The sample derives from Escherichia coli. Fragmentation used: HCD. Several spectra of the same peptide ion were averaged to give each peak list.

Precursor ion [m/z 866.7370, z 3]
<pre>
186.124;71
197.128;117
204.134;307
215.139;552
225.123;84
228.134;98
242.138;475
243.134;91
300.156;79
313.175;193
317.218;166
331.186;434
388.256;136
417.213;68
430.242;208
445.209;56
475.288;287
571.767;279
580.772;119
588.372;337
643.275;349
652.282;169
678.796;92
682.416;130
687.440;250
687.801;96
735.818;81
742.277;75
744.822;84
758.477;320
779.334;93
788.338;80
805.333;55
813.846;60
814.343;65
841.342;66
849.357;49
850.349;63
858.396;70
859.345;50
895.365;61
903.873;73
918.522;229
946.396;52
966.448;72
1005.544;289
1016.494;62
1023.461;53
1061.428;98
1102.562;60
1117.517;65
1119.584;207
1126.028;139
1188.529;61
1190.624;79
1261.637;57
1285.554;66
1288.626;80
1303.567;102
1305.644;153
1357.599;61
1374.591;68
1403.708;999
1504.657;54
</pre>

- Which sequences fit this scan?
  1) EIGYVHS(cam)DMGFDANSC(cam)AVLSAIGK [almost certain, 99%]

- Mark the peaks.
  204.134 [y2], 317.218 [y3], 388.256 [y4], 475.288 [y5], 588.372 [y6], 687.440 [y7], 758.477 [y8], 1005.544 [y10], 1119.584 [y11], 1190.624 [y12], 1305.644 [y13], 243.134 [b2], 300.156 [b3], 186.124 [y2-H2O], 1102.562 [y11-NH3], 1288.626 [y13-NH3], 225.123 [b2-H2O], 445.209 [b4-H2O], 788.338 [b14-H2O^2], 215.139 [a2]

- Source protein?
  S-adenosylmethionine synthase (metK, P0A817), residues 75 to 98.

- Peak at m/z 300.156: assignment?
  The annotation at m/z 300.156 is b3, which stands for the first 3 residues (EIG), charge 1+.